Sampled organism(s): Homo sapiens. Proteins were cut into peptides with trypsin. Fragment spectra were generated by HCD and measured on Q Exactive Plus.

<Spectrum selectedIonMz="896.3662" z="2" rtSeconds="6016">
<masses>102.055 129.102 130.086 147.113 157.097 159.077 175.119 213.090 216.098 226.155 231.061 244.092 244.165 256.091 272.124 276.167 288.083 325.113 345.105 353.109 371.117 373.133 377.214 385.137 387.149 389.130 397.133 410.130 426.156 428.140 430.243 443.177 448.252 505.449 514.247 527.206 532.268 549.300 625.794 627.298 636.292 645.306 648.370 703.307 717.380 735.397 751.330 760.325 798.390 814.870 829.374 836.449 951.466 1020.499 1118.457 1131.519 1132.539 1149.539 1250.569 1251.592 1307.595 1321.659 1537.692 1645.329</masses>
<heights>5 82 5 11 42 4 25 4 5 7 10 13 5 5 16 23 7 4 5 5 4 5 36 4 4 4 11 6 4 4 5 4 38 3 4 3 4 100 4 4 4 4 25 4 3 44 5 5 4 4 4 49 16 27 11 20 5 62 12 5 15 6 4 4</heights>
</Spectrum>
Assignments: y1 (175.12) | y2 (276.17) | y3 (377.21) | y4 (448.25) | y5 (549.30) | y6 (648.37) | y7 (735.40) | y8 (836.45) | y9 (951.47) | b2 (157.10) | b3 (272.12) | b4 (387.15) | y4-H2O (430.24) | y5-NH3 (532.27) | y10-H3PO4 (1020.50) | y11-H3PO4 (1149.54) | y12-H3PO4++ (625.79) | y13-H3PO4 (1307.60) | b6-H2O (527.21) | a2 (129.10) | int. GT (159.08) | int. DD (231.06) | int. DDG (288.08) | int. DDGT (389.13) | E immonium (102.06)
Sequence: GVDDGTES[Phospho]DTSVTATTR [almost certain, 99%]
Molecular formula: C66H111N20O36P | Calculated mass: 1790.7207 Da | Matched intensity: 74% | Backbone bonds with an ion: 12 of 16 | Protein match: Histone-lysine N-methyltransferase 2A (KMT2A, Q03164) | Position in protein: 2719-2735 | Organism: Homo sapiens | Measured neutral mass: 1790.718 Da